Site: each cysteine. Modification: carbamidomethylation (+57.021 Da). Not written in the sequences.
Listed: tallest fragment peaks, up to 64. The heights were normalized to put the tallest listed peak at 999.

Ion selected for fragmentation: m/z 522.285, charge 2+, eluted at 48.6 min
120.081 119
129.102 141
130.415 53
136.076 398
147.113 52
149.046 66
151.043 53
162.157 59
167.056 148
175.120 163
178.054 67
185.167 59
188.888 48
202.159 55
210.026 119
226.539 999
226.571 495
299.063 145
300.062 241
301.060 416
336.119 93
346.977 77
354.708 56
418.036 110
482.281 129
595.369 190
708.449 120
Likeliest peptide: DGYLLGLHR (secure, 99%)
Share of listed intensity explained: 23%
Observed mass: 1042.555 Da
Fragment assignments:
- immonium Y, 136.08
- y1, 175.12
- b3, 336.12
- y4, 482.28
- y5, 595.37
- y6, 708.45

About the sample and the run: In terms of species, the sample is from Fomitopsis pinicola. Proteins run briefly into SDS-PAGE, excised as a single band, trypsin digested; peptides analysed by LC-MS/MS on an Orbitrap (Q-Exactive HF / Exploris 480). The enzyme used for digestion was trypsin. The instrument was Orbitrap Exploris 480.